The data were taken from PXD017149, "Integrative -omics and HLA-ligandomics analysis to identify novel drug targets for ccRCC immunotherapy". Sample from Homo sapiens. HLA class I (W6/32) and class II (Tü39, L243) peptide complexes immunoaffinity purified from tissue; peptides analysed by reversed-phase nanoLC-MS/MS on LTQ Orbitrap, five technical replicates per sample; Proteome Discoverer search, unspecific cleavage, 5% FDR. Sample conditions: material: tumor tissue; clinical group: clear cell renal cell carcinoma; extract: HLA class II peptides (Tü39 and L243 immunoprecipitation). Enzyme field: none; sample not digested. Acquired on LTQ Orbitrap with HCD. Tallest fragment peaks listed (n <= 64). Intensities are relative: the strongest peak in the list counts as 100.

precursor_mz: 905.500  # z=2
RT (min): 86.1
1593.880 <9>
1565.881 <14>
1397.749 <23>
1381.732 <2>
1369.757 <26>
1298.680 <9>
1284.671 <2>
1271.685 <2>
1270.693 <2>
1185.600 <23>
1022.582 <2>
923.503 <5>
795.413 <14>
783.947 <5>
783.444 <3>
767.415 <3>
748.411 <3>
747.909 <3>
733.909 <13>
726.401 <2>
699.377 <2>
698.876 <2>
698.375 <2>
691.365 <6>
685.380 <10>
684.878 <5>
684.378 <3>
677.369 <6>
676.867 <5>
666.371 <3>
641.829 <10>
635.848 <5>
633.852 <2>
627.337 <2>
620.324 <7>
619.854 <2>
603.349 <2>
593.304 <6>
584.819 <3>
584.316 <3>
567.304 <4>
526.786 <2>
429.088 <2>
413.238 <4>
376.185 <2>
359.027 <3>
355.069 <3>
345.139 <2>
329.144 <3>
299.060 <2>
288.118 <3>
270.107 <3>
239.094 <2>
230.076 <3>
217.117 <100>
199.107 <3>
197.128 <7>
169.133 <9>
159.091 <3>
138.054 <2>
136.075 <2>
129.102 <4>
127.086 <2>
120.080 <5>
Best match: (pyro)-QIWRVEKFDLVPVPT (99%)
Molecular formula: C87H132N20O22
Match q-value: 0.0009
Protein: Gelsolin (GSN, P06396)
Position in protein: 69-83
Interpreted peaks: 120.080 [Imm-F], 159.091 [Imm-W], 197.128 [a2], 199.107 [y2-H2O], 217.117 [y2], 376.185 [internal-FDL], 413.238 [y4], 526.786 [b8-H2O++], 567.304 [b4], 593.304 [b9++], 666.371 [b5], 699.377 [b11++], 747.909 [b12++], 748.411 [b12++ isotope], 767.415 [a6], 795.413 [b6], 923.503 [b7], 1185.600 [b9], 1270.693 [a10], 1298.680 [b10], 1369.757 [a11], 1397.749 [b11], 1565.881 [a13], 1593.880 [b13]